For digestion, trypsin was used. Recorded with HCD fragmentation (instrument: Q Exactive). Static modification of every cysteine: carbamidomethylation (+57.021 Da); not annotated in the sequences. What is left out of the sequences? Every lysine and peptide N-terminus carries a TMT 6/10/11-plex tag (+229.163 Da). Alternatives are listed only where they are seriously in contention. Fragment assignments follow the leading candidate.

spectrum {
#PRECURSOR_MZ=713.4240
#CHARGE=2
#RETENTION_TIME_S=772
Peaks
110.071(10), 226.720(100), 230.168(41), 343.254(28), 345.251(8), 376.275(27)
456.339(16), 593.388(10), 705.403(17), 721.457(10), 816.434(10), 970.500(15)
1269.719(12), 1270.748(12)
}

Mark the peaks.
  110.071 immonium H
  230.168 whole tag
  343.254 b1
  376.275 y1
  456.339 b2
  593.388 b3
  705.403 y4
  721.457 b4
  816.434 y5-NH3
  970.500 y6

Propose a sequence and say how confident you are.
{"LIHQVDDK": "99%"}

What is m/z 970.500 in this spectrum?
Assignment for m/z 970.500: y6, i.e. the last 6 residues (HQVDDK), charge 1+.